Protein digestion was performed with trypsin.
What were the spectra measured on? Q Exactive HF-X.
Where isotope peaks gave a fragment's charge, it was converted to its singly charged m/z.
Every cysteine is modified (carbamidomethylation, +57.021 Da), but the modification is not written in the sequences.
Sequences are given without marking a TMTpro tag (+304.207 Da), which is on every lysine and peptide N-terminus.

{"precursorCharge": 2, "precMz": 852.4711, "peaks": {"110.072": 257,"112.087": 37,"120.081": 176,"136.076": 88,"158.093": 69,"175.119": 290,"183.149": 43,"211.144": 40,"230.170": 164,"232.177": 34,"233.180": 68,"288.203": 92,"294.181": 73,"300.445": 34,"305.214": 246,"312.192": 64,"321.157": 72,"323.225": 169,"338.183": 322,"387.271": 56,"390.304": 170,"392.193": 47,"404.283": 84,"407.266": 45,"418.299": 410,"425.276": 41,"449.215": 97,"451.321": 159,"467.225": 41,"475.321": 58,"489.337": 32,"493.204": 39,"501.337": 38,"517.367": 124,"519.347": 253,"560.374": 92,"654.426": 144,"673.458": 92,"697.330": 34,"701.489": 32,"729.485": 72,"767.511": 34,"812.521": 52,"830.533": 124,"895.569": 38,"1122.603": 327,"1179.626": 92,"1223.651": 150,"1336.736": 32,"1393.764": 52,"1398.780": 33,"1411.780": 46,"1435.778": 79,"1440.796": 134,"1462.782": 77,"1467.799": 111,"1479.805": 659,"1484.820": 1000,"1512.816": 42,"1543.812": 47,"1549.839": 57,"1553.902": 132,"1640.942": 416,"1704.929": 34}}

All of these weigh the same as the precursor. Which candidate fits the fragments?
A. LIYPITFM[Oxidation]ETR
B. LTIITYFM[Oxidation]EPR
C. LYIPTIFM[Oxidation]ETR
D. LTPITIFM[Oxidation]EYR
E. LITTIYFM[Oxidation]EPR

D

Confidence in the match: 0.99
Assigned peaks:
ion	m/z
immonium R-NH3	112.09
immonium F	120.08
immonium Y	136.08
y1-NH3	158.09
y1	175.12
int TPI-H2O	294.18
cleaved tag	305.21
int TPI	312.19
y2-NH3	321.16
y2	338.18
a1	390.30
b1	418.30
int PITI	425.28
y3-H2O	449.22
y3	467.23
b2-H2O	501.34
b2	519.35
y5-CH4SO	697.33
a4	701.49
b4	729.49
b5-H2O	812.52
b5	830.53